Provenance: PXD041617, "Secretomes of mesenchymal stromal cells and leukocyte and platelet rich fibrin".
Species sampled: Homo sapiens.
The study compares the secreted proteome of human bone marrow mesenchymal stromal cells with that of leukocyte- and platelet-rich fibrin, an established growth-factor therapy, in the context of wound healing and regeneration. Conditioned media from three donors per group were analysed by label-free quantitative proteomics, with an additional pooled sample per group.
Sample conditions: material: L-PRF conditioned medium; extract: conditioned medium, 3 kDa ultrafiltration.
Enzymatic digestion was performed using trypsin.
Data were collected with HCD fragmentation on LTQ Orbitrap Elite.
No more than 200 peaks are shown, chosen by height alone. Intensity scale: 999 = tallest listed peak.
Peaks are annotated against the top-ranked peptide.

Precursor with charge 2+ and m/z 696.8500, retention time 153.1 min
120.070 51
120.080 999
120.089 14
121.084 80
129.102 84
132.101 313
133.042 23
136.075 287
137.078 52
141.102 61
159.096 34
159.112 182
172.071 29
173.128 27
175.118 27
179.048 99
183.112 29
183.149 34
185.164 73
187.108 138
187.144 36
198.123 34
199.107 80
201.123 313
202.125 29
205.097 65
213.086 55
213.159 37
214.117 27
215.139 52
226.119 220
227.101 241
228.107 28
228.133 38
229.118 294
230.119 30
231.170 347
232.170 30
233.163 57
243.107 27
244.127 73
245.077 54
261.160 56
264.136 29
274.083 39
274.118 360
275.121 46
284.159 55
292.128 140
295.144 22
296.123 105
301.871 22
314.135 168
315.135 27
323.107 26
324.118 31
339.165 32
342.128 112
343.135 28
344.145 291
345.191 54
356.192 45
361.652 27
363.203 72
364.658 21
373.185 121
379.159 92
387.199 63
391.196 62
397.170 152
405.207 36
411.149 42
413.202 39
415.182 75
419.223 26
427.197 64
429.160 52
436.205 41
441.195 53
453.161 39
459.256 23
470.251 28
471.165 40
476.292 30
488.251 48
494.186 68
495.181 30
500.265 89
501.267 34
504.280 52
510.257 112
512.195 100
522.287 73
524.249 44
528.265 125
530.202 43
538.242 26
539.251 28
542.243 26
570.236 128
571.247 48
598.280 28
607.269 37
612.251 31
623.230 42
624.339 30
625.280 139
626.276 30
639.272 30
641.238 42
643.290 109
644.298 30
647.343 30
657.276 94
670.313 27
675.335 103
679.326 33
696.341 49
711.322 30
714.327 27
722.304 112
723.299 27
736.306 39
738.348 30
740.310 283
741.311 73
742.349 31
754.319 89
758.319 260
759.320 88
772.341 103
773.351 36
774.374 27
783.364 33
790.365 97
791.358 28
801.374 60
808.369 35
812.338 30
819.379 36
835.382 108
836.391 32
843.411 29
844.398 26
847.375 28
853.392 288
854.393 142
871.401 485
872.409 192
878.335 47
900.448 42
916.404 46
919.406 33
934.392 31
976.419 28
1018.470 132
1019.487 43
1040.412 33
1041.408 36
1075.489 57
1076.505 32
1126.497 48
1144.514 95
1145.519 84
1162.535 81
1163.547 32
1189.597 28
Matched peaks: 132.101 y1 +I, 231.170 y2 +V, 522.287 y5 +FGS, 229.118 b2 +VE, 344.145 b3 +D, 441.195 b4 +P, 570.236 b5 +E, 657.276 b6 +S, 758.319 b7 +T, 871.401 b8 +L, 1018.470 b9 +F, 1075.489 b10 +G, 1162.535 b11 +S, 213.159 y2-H2O, 504.280 y5-H2O, 740.310 b7-H2O, 853.392 b8-H2O, 1144.514 b11-H2O, 201.123 a2, 413.202 a4, 542.243 a5, 843.411 a8, 159.112 internal SV-CO, 187.108 internal SV, 187.144 internal TL-CO, 199.107 internal PE-CO, 205.097 internal FG, 213.086 internal DP, 215.139 internal TL, 226.119 internal GSV-H2O, 227.101 internal PE, 233.163 internal LF-CO, 244.127 internal GSV, 245.077 internal ED, 261.160 internal LF, 274.118 internal FGS-H2O, 292.128 internal FGS, 296.123 internal PES-H2O, 314.135 internal PES, 324.118 internal EDP-H2O, 342.128 internal EDP, 391.196 internal FGSV, 415.182 internal PEST, 429.160 internal DPES, 528.265 internal PESTL, 675.335 internal PESTLF, 120.080 imm. F, 121.084 imm. F iso1, 202.125 a2 iso1, 228.107 internal PE iso1, 230.119 b2 iso1, 275.121 internal FGS-H2O iso1, 315.135 internal PES iso1, 343.135 internal EDP iso1, 741.311 b7-H2O iso1, 759.320 b7 iso1, 854.393 b8-H2O iso1, 872.409 b8 iso1, 1145.519 b11-H2O iso1, 1163.547 b11 iso1
Shortlist:
1. VEDPESTLFGSVI - near certain
Modified residues: none
Molecular formula: C62H97N13O23
Explained intensity: 61%
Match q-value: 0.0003
From protein: Complement C1s subcomponent (C1S, P09871)
Position in protein: 370-382
Organism: Homo sapiens
Neutral mass: 1391.685 Da
Specificity: one end was not made by the enzyme